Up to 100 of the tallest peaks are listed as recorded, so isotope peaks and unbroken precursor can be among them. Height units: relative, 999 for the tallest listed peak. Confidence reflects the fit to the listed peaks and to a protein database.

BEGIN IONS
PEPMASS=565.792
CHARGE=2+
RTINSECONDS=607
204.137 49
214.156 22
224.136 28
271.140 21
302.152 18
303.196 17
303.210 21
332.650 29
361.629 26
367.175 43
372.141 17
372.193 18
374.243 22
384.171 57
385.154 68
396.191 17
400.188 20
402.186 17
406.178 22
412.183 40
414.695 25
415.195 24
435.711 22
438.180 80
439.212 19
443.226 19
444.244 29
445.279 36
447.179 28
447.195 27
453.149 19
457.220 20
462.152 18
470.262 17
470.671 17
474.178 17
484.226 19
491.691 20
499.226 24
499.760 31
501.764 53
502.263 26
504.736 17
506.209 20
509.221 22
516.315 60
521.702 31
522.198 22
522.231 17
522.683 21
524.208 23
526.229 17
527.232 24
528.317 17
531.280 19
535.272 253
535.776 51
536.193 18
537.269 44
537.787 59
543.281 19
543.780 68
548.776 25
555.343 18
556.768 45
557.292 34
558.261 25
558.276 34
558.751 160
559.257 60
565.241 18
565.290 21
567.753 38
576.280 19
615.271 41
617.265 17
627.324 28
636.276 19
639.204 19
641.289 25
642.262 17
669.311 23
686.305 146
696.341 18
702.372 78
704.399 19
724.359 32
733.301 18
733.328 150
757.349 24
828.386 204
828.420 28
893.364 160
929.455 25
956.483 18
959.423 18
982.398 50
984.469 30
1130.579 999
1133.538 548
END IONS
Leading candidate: no confident match
Neutral mass: 1129.569 Da

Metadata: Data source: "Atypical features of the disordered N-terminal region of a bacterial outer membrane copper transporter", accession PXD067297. Sample origin: Caulobacter vibrioides NA1000. Sample conditions: strain: NA1000; medium: PYE. The digestion used trypsin. Recorded on timsTOF Pro.